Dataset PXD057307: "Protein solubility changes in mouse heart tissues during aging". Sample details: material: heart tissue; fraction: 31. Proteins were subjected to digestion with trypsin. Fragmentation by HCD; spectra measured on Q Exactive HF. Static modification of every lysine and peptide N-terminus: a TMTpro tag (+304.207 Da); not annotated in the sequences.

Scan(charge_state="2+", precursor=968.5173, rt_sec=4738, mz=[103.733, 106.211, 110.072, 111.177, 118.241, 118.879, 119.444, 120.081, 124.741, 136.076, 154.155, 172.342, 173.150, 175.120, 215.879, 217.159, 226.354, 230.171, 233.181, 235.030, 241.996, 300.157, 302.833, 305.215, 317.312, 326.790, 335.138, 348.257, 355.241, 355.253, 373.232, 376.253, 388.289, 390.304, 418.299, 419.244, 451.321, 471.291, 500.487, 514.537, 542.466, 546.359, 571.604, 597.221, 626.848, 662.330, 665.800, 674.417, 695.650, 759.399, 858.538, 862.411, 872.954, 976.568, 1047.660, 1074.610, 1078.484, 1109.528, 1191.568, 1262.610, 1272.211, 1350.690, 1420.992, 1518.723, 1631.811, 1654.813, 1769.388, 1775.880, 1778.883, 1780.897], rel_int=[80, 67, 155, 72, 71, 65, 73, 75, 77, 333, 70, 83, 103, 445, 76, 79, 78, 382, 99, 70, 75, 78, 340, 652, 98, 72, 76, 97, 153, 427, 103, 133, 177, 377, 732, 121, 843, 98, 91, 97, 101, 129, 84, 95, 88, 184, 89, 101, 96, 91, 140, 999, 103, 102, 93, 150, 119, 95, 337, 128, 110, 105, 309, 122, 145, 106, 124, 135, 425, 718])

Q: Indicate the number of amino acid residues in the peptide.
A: 14 amino acid residues.

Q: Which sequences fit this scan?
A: LQQALTDAENEIMR
Chance of being right: 99%
Alternatives: none

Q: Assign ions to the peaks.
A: {"y7": 862.411, "b1": 418.299, "tag ion": 305.215, "y1": 175.120, "a1": 390.304, "y10": 1191.568, "y5": 662.330, "b7": 1074.610, "b5": 858.538, "b2": 546.359, "y11": 1262.610, "y13": 1518.723, "y3": 419.244, "y9": 1078.484, "b3": 674.417}

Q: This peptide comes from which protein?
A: Thyroid hormone receptor interactor 11 (Trip11, B2RY51), residues 390 to 403.

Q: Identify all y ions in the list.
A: y1, y3, y5, y7, y9, y10, y11 and y13.

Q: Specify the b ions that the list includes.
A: b1, b2, b3, b5 and b7.